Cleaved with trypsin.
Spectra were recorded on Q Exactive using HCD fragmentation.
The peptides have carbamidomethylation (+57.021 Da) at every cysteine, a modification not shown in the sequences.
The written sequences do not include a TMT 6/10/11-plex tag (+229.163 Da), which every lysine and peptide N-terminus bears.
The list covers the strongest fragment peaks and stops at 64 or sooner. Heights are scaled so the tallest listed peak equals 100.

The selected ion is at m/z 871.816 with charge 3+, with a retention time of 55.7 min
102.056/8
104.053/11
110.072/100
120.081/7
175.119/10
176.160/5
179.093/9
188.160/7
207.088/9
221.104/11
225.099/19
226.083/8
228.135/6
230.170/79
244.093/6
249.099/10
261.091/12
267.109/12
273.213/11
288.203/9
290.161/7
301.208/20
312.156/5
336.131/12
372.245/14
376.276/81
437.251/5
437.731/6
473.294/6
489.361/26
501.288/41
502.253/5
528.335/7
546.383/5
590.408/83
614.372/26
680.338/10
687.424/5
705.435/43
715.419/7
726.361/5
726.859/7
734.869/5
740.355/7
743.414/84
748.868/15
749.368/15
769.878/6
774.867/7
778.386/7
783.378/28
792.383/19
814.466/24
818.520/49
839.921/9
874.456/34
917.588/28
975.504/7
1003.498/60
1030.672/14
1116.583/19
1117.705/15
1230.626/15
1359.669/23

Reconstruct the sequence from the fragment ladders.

In neutral form, the 3+ precursor at m/z 871.816 has a mass of 2612.426 Da.

y series (read from the C-terminus; start 19.018, water plus a proton):
y1 376.276: +357.258 = K(+229.16)
y2 489.361: +113.085 = L/I
y3 590.408: +101.047 = T
y4 705.435: +115.027 = D
y5 818.520: +113.085 = L/I
y6 917.588: +99.068 = V
y7 1030.672: +113.084 = L/I
y8 1117.705: +87.033 = S
Interval from the last y ion to the full peptide (MH+): 1495.73 = an unresolved gap

b series | from N-terminus | start H+ (1.007):
b1 301.208: +300.201 = A with the terminal +229.16
b2 372.245: +71.037 = A
b3 501.288: +129.043 = E
b4 614.372: +113.084 = L/I
b5 743.414: +129.042 = E
b6 874.456: +131.042 = M
b7 1003.498: +129.042 = E
b8 1116.583: +113.085 = L/I
b9 1230.626: +114.043 = N
b10 1359.669: +129.043 = E

Across the two ladders, b 1359.669 to the complement of y 1117.705: 137.07 = H

The peptide in the match is AAELEMELNEHSLVIDTLK, at 2612.414 Da by calculation. Caveat: nothing in these steps tells L from I.

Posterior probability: 99%
Annotation: 102.056 imm. E | 104.053 imm. M | 110.072 imm. H | 207.088 int. HS-H2O | 225.099 int. HS | 226.083 int. NE-H2O | 228.135 int. LN | 230.170 tag ion | 244.093 int. NE | 249.099 int. EH-H2O | 261.091 int. EM | 267.109 int. EH | 273.213 a1 | 301.208 b1 | 372.245 b2 | 376.276 y1 | 437.251 int. HSLV | 473.294 a3 | 489.361 y2 | 501.288 b3 | 590.408 y3 | 614.372 b4 | 687.424 y4-H2O | 705.435 y4 | 715.419 a5 | 740.355 b11-NH3^2 | 743.414 b5 | 748.868 b11^2 | 749.368 b11^2 iso1 | 783.378 b12-H2O^2 | 792.383 b12^2 | 818.520 y5 | 839.921 b13-H2O^2 | 874.456 b6 | 917.588 y6 | 975.504 a7 | 1003.498 b7 | 1030.672 y7 | 1116.583 b8 | 1117.705 y8 | 1230.626 b9 | 1359.669 b10